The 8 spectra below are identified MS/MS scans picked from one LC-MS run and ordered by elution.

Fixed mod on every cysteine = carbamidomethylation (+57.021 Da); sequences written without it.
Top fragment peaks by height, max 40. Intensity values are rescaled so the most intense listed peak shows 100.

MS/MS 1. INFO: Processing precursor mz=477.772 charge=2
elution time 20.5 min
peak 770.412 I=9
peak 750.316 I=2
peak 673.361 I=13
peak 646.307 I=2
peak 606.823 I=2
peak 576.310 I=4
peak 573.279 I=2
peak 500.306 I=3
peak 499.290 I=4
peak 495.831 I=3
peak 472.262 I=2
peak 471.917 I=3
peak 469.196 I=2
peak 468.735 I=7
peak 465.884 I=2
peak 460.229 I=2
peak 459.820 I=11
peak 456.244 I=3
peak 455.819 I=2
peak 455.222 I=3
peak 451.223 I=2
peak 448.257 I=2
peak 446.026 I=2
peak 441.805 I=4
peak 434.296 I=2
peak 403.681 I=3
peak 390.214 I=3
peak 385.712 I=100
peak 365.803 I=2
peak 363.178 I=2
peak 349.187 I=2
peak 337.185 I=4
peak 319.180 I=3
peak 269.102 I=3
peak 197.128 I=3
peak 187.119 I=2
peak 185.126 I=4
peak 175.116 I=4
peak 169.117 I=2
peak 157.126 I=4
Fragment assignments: 175.116 is y1 +R | 390.214 is y4 +AGS | 576.310 is y6 +VS | 673.361 is y7 +P | 337.185 is y7^2 | 770.412 is y8 +P | 385.712 is y8^2 | 185.126 is b2 +LA | 197.128 is PV internal
Peptide call: LAPPVSAGSR - high, 99%
Mods: none
Chemical formula: C41H71N13O13
Bonds covered: 5 of 9
Source protein: Uncharacterized protein (TGME49_219710, S8FZD4)
Taxon: Toxoplasma gondii
Precursor neutral mass: 953.529 Da
Stretches of unproven order: L1-A2, V5-S6, A7-S9

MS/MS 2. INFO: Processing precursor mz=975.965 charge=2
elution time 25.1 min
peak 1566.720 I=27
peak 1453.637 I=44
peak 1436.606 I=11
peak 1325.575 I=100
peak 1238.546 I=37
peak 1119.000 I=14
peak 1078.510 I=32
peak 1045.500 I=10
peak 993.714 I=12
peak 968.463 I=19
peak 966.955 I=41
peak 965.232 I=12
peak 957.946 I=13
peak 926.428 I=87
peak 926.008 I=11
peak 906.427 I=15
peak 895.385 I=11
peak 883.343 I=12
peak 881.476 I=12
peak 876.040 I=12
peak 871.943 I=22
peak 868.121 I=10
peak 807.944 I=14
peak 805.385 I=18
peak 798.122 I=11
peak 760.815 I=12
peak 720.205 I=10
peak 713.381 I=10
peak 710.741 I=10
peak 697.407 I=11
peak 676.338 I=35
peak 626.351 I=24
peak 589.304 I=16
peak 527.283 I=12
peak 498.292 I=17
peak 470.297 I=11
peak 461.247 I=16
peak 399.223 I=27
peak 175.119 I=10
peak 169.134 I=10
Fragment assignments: 175.119 is y1 +R | 461.247 is y4 +QTG | 589.304 is y6 +GA | 676.338 is y7 +S | 805.385 is y8 +E | 906.427 is y9 +T | 1078.510 is y11 +TA | 1238.546 is y12 +C | 1325.575 is y13 +S | 1453.637 is y14 +Q | 1566.720 is y15 +L | 926.428 is y18^2 +PST | 498.292 is b5 | 626.351 is b6 +Q | 713.381 is b7 +S | 1045.500 is b10 +CTA | 1436.606 is y14-NH3 | 169.134 is a2 | 470.297 is a5 | 966.955 is precursor-H2O^2 | 399.223 is PSTL internal | 527.283 is PSTLQ internal
Peptide call: VPSTLQSCTATESGAQTGR - high, 99%
Mods: only the fixed ones
Chemical formula: C77H131N25O32S
Bonds covered: 12 of 18
Source protein: Uncharacterized protein (TGME49_285250, A0A125YR93)
Taxon: Toxoplasma gondii
Precursor neutral mass: 1949.915 Da
Stretches of unproven order: P2-T4, T9-A10, G14-A15, Q16-G18

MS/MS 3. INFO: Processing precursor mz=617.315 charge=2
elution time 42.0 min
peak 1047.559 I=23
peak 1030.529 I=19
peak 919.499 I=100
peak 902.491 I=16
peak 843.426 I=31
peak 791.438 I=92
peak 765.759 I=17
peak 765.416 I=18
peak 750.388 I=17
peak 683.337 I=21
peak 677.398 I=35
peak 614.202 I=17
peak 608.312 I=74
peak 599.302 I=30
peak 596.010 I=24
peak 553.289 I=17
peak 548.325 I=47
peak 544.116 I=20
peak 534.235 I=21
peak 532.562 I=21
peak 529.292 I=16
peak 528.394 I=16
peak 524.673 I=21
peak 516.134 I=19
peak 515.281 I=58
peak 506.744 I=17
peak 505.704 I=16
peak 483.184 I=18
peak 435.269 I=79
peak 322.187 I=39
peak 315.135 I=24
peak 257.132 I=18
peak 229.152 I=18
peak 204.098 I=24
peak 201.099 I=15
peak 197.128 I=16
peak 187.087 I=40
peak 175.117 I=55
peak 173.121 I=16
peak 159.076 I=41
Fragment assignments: 175.117 is y1 +R | 322.187 is y2 +F | 435.269 is y3 +L | 677.398 is y5 +EI | 791.438 is y6 +N | 919.499 is y7 +Q | 1047.559 is y8 +Q | 315.135 is b3 +DAQ | 1030.529 is y8-NH3 | 515.281 is y8-H2O^2 | 159.076 is a2 | 608.312 is precursor-H2O^2
Peptide call: DAQQNEILFR - high, 99%
Mods: none
Chemical formula: C53H84N16O18
Bonds covered: 7 of 9
Source protein: Signal peptidase (TGME49_214090, S8EZH5)
Taxon: Toxoplasma gondii
Precursor neutral mass: 1232.615 Da
Stretches of unproven order: D1-A2, E6-I7

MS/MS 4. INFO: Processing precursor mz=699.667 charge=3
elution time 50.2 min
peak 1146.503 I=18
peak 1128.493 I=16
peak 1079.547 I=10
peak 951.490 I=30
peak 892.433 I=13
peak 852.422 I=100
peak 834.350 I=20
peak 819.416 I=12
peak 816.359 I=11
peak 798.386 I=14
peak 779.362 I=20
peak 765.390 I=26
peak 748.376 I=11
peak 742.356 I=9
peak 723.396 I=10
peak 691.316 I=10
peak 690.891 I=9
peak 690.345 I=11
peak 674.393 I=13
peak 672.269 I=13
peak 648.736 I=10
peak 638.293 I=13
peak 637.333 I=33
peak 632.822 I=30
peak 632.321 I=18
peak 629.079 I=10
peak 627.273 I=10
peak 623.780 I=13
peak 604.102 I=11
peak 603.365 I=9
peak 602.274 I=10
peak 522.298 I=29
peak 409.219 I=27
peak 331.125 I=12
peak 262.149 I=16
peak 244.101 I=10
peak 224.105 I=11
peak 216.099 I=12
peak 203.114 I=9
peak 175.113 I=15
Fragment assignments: 262.149 is y2 +SR | 409.219 is y3 +F | 637.333 is y5 +DI | 765.390 is y6 +Q | 852.422 is y7 +S | 951.490 is y8 +V | 1079.547 is y10 +GA | 632.321 is y12^2 +PS | 1146.503 is b15 | 1128.493 is b15-H2O | 216.099 is SQ internal | 331.125 is SQD internal
Peptide call: GSGSSSGGLGSPSGAVSQDIFSR - fairly high, 90%
Mods: none
Chemical formula: C85H137N27O35
Bonds covered: 8 of 22
Source protein: AP2 domain transcription factor AP2VIII-7 (AP2VIII7, S8F0Y8)
Taxon: Toxoplasma gondii
Precursor neutral mass: 2095.979 Da
Stretches of unproven order: G1-S11, P12-S13, G14-A15, D19-I20, S22-R23

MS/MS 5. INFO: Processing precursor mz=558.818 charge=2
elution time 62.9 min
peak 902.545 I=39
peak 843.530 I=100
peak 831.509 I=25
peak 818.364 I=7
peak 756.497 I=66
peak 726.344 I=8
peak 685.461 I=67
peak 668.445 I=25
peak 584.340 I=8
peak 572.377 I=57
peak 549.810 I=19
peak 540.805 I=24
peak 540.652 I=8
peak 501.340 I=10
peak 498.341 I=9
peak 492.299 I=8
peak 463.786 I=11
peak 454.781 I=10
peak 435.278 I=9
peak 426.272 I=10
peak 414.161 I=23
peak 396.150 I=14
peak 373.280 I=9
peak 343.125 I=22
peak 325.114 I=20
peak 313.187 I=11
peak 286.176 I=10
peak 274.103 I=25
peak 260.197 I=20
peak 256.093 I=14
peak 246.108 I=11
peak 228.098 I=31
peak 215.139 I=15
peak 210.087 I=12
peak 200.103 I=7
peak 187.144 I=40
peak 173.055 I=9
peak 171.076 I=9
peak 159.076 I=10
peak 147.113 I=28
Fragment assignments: 147.113 is y1 +K | 260.197 is y2 +L | 373.280 is y3 +L | 501.340 is y4 +Q | 572.377 is y5 +A | 685.461 is y6 +L | 756.497 is y7 +A | 843.530 is y8 +S | 173.055 is b2 +DG | 274.103 is b3 +T | 463.786 is y9-H2O^2 | 492.299 is y10-H2O^2 | 256.093 is b3-H2O | 343.125 is b4-H2O | 414.161 is b5-H2O | 726.344 is b8-H2O | 246.108 is a3 | 549.810 is precursor-H2O^2 | 159.076 is GT internal | 200.103 is AQ internal | 313.187 is LAQ internal | 426.272 is LAQL internal
Peptide call: DGTSALAQLLK - high, 99%
Mods: none
Chemical formula: C48H85N13O17
Bonds covered: 9 of 10
Source protein: Uncharacterized protein (TGME49_209500, S8GKG9)
Taxon: Toxoplasma gondii
Precursor neutral mass: 1115.621 Da
Stretches of unproven order: D1-G2
Another precursor seems to contribute: TLAYGLPLIR (2+, m/z 558.84): 215.139 is b2 | 286.176 is b3 | 498.341 is y4 | 668.445 is y6 | 831.509 is y7 | 902.545 is y8

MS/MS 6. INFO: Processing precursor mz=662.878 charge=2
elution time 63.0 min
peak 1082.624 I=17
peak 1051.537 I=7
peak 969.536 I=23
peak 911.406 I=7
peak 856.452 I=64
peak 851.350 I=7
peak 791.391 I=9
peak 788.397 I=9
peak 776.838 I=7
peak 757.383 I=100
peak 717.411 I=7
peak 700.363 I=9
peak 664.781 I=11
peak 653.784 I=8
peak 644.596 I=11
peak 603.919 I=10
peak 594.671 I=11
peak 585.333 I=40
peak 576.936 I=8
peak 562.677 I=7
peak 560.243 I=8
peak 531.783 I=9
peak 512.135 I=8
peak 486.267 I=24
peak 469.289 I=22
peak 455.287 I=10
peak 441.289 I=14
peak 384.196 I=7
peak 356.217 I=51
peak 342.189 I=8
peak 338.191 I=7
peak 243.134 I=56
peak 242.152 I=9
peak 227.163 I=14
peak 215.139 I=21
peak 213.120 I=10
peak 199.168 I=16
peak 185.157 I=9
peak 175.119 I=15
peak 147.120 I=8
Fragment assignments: 175.119 is y1 +R | 486.267 is y4 +PVD | 585.333 is y5 +V | 700.363 is y6 +D | 757.383 is y7 +G | 856.452 is y8 +V | 969.536 is y9 +L | 1082.624 is y10 +L | 243.134 is b2 +LE | 356.217 is b3 +L | 215.139 is a2 | 455.287 is ELLV internal
Peptide call: LELLVGDVPVDR - high, 99%
Mods: none
Chemical formula: C59H101N15O19
Bonds covered: 8 of 11
Source protein: Ubiquitin-like domain-containing protein (TGME49_278780, S8ESJ2)
Taxon: Toxoplasma gondii
Precursor neutral mass: 1323.741 Da
Stretches of unproven order: L1-E2, P9-D11

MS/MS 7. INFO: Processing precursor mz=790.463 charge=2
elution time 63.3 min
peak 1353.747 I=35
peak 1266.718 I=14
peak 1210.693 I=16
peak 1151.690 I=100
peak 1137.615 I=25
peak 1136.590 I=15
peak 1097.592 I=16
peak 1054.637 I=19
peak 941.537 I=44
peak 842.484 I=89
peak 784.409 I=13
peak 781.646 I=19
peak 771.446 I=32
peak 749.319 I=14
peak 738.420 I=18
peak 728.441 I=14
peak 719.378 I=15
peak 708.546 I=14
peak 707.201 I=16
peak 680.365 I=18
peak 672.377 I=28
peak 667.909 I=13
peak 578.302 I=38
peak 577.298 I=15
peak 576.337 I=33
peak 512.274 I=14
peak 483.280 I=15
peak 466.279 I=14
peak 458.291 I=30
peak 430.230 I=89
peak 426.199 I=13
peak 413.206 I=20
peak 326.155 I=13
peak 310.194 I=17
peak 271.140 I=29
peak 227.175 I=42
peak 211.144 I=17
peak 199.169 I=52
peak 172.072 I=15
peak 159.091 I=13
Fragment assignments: 672.377 is y6 | 771.446 is y7 +V | 842.484 is y8 +A | 1054.637 is y10 +LV | 1151.690 is y11 +P | 1266.718 is y12 +D | 1353.747 is y13 +S | 227.175 is b2 +LL | 211.144 is PL internal | 271.140 is QAA internal | 413.206 is LSDP internal
Peptide call: LLSDPLVAVQVQAAR - high, 99%
Mods: none
Chemical formula: C70H122N20O21
Bonds covered: 7 of 14
Source protein: Splicing factor U2AF subunit (TGME49_234520, S8ETM1)
Taxon: Toxoplasma gondii
Precursor neutral mass: 1578.911 Da
Stretches of unproven order: L6-V7, Q10-R15

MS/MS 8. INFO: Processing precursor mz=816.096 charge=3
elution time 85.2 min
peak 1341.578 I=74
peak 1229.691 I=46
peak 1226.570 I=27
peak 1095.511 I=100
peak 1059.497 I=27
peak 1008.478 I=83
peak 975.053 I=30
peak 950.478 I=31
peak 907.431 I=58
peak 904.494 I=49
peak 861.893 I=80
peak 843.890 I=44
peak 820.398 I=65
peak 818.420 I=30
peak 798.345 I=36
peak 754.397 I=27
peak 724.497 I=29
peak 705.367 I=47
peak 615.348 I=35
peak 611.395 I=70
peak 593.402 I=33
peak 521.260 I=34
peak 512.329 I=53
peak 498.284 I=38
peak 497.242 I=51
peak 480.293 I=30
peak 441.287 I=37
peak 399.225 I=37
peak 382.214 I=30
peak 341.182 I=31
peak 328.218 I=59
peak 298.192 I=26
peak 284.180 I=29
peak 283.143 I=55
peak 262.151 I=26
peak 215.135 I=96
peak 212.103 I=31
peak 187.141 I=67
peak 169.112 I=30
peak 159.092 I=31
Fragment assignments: 262.151 is y2 +SR | 705.367 is y6 | 820.398 is y7 +D | 907.431 is y8 +S | 1008.478 is y9 +T | 1095.511 is y10 +S | 1341.578 is y12 +DM | 861.893 is y16^2 | 724.497 is b7 | 593.402 is b6-H2O
Peptide call: TIILAVIPANVDMSTSDALQMSR - high, 99%
Mods: none
Chemical formula: C104H180N28O35S2
Bonds covered: 8 of 22
Source protein: Dynamin-related protein DRPB (DRPB, A0A125YT62)
Taxon: Toxoplasma gondii
Precursor neutral mass: 2445.266 Da
Stretches of unproven order: T1-I7, P8-V11, D12-M13, A18-M21, S22-R23

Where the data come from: Organism of origin: Toxoplasma gondii ME49. The sample: extract: streptavidin enrichment of biotinylated proteins, in-gel tryptic digest. The proteins had been digested by trypsin.